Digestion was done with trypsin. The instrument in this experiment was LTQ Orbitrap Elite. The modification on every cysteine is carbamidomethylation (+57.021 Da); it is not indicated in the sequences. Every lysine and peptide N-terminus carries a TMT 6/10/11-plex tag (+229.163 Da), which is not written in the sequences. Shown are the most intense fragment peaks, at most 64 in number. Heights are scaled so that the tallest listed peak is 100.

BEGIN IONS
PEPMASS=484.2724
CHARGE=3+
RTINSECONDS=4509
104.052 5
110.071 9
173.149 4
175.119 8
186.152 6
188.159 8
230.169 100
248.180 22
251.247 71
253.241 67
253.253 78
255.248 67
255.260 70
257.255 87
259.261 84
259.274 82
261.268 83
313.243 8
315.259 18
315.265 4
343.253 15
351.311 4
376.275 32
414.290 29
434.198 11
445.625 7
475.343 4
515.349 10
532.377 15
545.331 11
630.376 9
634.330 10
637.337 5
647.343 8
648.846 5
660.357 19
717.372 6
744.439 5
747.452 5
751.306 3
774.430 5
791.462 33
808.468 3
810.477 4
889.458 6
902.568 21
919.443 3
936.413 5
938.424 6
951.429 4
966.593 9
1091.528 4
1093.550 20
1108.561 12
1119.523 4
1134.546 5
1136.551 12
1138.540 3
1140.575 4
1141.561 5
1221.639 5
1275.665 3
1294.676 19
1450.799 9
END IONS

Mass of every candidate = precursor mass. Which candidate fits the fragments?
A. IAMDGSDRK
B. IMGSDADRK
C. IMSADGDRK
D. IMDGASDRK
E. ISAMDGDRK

IAMDGSDRK, candidate A. Series b and y, matched ions: 9 for A, 5 for B, 5 for C, 6 for D and 5 for E.

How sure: near certain, 99%
Peak identities: 104.052 -> Imm-M | 230.169 -> cleaved tag | 315.259 -> a1+ | 343.253 -> b1+ | 376.275 -> y1+ | 414.290 -> b2+ | 515.349 -> y2-NH3+ | 532.377 -> y2+ | 545.331 -> b3+ | 630.376 -> y3-NH3+ | 660.357 -> b4+ | 774.430 -> y5-NH3+ | 791.462 -> y5+ | 889.458 -> y6-NH3+ | 919.443 -> b7+ | 1091.528 -> y8-NH3+ | 1108.561 -> y8+ | 1450.799 -> prec+